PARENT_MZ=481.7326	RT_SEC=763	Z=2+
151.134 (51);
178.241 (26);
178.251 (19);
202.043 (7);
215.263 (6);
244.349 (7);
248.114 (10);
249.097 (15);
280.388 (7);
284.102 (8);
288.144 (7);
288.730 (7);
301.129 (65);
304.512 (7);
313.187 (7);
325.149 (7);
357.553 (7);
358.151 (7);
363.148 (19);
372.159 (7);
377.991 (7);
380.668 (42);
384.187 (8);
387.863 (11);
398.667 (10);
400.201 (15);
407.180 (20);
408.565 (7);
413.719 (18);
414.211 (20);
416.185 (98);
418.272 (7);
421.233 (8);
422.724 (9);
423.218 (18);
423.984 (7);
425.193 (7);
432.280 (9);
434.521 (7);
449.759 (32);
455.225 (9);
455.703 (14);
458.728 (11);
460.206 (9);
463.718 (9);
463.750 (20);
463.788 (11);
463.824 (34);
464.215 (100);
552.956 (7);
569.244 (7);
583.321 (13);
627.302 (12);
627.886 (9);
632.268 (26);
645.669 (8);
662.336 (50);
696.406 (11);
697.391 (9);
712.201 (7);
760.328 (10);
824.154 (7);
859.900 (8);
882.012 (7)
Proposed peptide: YHGHHQAL (almost certain)
Modifications: none
Matched intensity: 33%
Bonds covered: 6 of 7
Observed mass: 961.451 Da
Stretches of unproven order: none
Fragment annotation:
| m/z | ion |
|---|---|
| 662.34 | y6+ |
| 400.20 | y7++ |
| 301.13 | b2+ |
| 358.15 | b3+ |
| 632.27 | b5+ |
| 760.33 | b6+ |
| 380.67 | b6++ |
| 416.19 | b7++ |
| 313.19 | y3-H2O+ |
| 407.18 | b7-H2O++ |
| 460.21 | int(GHHQ) |

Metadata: The material is from Homo sapiens. Sample conditions: material: CD34-enriched hematopoietic progenitor cells from mobilized blood; clinical group: benign (no hematological malignancy); extract: HLA class I peptides (W6/32 immunoaffinity); method: nano-LC-MS/MS, Orbitrap Fusion Lumos, CID, positive. The peptides were analyzed without enzymatic digestion. How were the ions fragmented? By CID.